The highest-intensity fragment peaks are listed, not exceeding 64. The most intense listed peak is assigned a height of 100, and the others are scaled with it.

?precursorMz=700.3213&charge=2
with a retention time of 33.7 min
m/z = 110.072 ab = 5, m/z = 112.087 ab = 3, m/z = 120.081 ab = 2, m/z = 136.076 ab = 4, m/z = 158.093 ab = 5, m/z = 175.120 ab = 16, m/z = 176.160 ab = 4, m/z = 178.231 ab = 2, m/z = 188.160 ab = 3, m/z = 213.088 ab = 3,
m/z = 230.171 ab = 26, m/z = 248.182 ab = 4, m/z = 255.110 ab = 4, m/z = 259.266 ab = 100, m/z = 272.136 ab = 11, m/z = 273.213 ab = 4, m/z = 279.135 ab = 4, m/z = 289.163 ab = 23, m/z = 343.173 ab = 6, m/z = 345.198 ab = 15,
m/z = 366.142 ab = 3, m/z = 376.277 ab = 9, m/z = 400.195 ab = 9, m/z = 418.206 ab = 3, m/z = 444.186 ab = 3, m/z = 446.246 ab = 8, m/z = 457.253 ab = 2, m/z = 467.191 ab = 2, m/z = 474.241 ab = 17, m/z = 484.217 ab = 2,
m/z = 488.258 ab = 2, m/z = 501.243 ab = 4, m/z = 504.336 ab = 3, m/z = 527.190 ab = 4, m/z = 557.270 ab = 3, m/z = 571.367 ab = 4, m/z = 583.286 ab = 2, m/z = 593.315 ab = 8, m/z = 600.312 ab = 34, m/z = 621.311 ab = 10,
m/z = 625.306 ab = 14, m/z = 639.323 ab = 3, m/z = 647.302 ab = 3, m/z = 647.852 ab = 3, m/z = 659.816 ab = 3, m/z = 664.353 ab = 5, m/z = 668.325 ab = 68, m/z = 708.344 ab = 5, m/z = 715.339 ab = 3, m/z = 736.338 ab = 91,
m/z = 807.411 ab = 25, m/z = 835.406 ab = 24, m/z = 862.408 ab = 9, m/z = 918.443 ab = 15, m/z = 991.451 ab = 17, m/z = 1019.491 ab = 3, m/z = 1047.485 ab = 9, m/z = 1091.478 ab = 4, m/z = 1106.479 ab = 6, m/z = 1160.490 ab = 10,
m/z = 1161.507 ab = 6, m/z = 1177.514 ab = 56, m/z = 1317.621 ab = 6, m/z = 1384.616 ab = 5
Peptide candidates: {"[TMT6plex]-DEFDVM[Oxidation]ENR": "confident, 99%"}
PTMs: a TMT 6/10/11-plex tag on the N-terminus and oxidation on M6
Formula: C55[13C]4H91N14[15N]O22S
Matched intensity: 60%
Bonds covered: 8 of 8
Taxon: Bacillus subtilis
Fragment ions: 112.09 Imm-R-NH3 | 120.08 Imm-F | 158.09 y1-NH3 | 175.12 y1 | 230.17 whole tag | 272.14 y2-NH3 | 289.16 y2 | 345.20 b1 | 400.20 y3-H2O | 418.21 y3 | 446.25 a2 | 474.24 b2 | 501.24 y4-CH4SO | 593.32 a3 | 600.31 y5-CH4SO | 621.31 b3 | 668.33 parent-CH4SO++ | 708.34 a4 | 715.34 y6-CH4SO | 736.34 b4 | 807.41 a5 | 835.41 b5 | 862.41 y7-CH4SO | 918.44 b6-CH4SO | 991.45 y8-CH4SO | 1047.49 b7-CH4SO

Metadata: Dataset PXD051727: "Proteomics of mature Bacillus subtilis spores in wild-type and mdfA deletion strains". Organism of origin: Bacillus subtilis PY79. Conditions of this sample: strain: PY79; material: mature spores; extract: high pH reversed-phase peptide fraction; fraction: 1. The proteins had been digested by trypsin. The experiment used Orbitrap Fusion as its mass spectrometer.